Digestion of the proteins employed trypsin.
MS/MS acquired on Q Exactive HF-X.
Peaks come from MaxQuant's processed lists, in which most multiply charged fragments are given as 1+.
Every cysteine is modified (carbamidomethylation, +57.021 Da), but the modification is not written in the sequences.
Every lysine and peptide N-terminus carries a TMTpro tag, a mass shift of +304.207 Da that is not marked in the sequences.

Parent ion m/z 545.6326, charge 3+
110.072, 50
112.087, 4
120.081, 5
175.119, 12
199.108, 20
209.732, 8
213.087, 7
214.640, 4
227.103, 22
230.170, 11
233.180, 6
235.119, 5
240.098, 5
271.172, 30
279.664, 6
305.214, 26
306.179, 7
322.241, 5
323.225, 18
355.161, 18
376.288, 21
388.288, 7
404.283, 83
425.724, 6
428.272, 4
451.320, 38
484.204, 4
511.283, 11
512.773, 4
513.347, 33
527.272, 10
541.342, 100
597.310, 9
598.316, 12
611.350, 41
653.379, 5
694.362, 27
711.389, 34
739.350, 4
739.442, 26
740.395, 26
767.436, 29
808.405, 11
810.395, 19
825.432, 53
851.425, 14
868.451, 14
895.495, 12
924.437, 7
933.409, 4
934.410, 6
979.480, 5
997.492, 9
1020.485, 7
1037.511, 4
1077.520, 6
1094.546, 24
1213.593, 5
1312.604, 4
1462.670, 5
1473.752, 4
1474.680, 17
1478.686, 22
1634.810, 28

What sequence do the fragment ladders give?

Precursor m/z = 545.6326, charge = 3+, neutral mass = 1633.876 Da.

y series, C-terminal residue first, counted from water plus a proton (19.018):
y1 451.320: +432.302 = K(+304.21)
y2 611.350: +160.030 = C(+57.02)
y3 740.395: +129.045 = E
y4 868.451: +128.056 = Q
y5 997.492: +129.041 = E
y6 1094.546: +97.054 = P
Whole peptide (MH+) minus the last y ion: 540.34 = a gap that may be H + V, after taking off the terminal +304.21 (this step gives no order)

The b ions, taken from the N-terminus, build up from a proton (1.007):
b1 404.283: +403.276 = V with the terminal +304.21
b2 541.342: +137.059 = H
b4 767.436: +226.094 = a gap that may be E + P (this step gives no order)
b5 895.495: +128.059 = Q
Gap from the last b ion to MH+ - H2O: 721.38 = residues left unassigned

Matched peptide: VHPEQECK. Calculated mass: 1633.874 Da.

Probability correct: 0.99
Fragment ions: 541.342: b2, 404.283: b1, 110.072: imm H, 611.350: y2, 451.320: y1, 513.347: a2, 271.172: b2^2, 767.436: b4, 739.442: a4, 305.214: whole tag, 740.395: y3, 1094.546: y6, 227.103: internal PE, 376.288: a1, 199.108: internal PE-28, 355.161: internal PEQ, 868.451: y4, 851.425: y4-17, 895.495: b5, 997.492: y5, 306.179: y2^2, 425.724: y4-18^2, 1077.520: y6-17, 235.119: internal HP, 979.480: y5-18, 1213.593: y7-18, 484.204: internal PEQE, 512.773: b6^2